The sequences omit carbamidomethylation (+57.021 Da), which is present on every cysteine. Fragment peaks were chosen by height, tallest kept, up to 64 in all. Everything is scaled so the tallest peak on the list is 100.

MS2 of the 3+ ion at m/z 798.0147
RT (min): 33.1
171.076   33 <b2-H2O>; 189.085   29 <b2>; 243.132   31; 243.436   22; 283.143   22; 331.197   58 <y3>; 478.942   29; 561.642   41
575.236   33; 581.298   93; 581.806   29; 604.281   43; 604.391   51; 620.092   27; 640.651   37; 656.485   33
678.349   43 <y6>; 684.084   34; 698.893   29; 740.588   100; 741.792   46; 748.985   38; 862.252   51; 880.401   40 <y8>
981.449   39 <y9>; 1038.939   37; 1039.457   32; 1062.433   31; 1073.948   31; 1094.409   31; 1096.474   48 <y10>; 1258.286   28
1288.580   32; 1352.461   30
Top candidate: STQSENQHQGAQDTSDLM[Oxidation]SPSK (fairly confident)
Theoretical neutral mass: 2391.0245 Da
Intensity explained: 22%
Cleavages seen: 6 of 21
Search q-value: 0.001
From protein: Integrator complex subunit 10 (Ints10, Q8K2A7)
Measured neutral mass: 2391.022 Da
Order taken from the database: S1-T2, Q3-Q12, S15-D16, L17-S19, P20-K22

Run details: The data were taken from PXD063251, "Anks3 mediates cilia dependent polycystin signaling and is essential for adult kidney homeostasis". Species sampled: Mus musculus. Experimental condition: strain: Pkd1 flox/flox; Pax8rtTA; TetOCre; material: primary kidney cell culture; extract: anti-Anks3 immunoprecipitate, 75 kDa gel band. Peptides were generated by digestion with trypsin. The instrument in this experiment was Q Exactive Plus.